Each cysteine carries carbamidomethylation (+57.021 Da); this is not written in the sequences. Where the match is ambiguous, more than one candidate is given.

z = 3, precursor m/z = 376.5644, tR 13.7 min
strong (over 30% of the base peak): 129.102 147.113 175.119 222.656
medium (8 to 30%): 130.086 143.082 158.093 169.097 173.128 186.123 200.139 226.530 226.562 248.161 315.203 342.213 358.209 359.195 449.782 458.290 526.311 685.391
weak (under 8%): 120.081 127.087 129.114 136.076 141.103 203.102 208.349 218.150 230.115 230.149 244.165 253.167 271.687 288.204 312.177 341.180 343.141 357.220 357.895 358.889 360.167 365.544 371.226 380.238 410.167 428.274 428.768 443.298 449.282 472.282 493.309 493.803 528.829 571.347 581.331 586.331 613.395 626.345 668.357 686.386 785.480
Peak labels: y(1)-H2O 129.102, y(1)-NH3 130.086, b(2) 143.082, y(1) 147.113, y(2)-H2O 200.139, y(2) 218.150, b(3) 230.115, y(5)^2 271.687, y(3) 315.203, y(4) 443.298, y(8)^2 449.782, y(9)^2 493.309, y(10)^2 528.829, b(6) 586.331, b(7)-NH3 668.357, b(7) 685.391, y(7) 785.480
Ranked matches:
* AASIKDVKPAK - 0.99
Elemental formula: C50H90N14O15; Calculated mass: 1126.6710 Da; Precursor error: +0.3 ppm; Bonds covered: 9 of 10; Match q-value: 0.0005; Residues the ladder does not order: K5-D6

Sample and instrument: Sample organism: Fomitopsis pinicola. Peptides were produced with trypsin as the protease. Spectrometer: Orbitrap Exploris 480.